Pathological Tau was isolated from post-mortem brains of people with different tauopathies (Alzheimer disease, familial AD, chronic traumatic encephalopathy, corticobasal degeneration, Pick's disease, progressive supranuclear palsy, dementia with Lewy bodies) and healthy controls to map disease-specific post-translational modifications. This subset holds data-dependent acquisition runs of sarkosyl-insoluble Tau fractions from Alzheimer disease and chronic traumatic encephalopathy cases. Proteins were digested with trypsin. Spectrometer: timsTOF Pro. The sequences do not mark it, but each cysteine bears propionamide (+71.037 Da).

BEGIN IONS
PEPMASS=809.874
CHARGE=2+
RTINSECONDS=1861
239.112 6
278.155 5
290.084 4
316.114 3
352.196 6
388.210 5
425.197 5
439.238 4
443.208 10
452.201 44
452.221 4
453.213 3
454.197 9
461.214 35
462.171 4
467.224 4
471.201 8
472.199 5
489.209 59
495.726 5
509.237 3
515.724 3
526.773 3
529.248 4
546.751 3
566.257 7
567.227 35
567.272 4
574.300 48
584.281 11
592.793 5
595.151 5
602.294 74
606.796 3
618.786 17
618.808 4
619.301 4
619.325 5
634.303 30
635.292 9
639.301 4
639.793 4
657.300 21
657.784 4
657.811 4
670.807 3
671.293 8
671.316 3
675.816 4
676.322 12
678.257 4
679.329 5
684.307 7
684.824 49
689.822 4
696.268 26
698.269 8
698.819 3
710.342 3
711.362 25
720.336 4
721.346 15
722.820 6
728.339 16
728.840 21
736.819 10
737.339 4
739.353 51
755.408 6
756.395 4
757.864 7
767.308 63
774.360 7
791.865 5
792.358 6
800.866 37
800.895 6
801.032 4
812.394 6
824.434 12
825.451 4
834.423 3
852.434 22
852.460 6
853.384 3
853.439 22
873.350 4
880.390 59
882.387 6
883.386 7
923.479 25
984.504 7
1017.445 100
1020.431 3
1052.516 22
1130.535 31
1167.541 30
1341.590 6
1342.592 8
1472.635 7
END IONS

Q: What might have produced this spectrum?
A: YSTHLHLAEDCMK
Conf.: 0.99
Competing matches: none close

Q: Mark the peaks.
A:
mz,ion
239.112,int TH
278.155,y2+
316.114,int AED
352.196,int THL
388.210,int HLH
452.201,y3+
461.214,a4+
471.201,b4-H2O+
489.209,b4+
567.227,y4+
574.300,a5+
584.281,b10++
602.294,b5+
634.303,y10++
671.293,b11++
675.816,y11-H2O++
678.257,y5-H2O+
684.824,y11++
696.268,y5+
711.362,a6+
721.346,b6-H2O+
728.339,y12++
728.840,y12++ iso1
736.819,b12++
739.353,b6+
767.308,y6+
800.866,precursor-H2O++
834.423,b7-H2O+
852.434,b7+
853.439,b7+ iso1
880.390,y7+
923.479,b8+
1017.445,y8+
1052.516,b9+
1130.535,y9+
1167.541,b10+
1341.590,b11+
1342.592,b11+ iso1
1472.635,b12+

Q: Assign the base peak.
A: At m/z 1017.445: y8+, corresponding to the last 8 residues (HLAEDCMK), charge 1+.

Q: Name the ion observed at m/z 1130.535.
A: The peak at m/z 1130.535 is the ion y9+, which here means the last 9 residues (LHLAEDCMK), charge 1+.

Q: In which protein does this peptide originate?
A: Syntaxin-binding protein 1 (STXBP1, P61764), residues 344 to 356.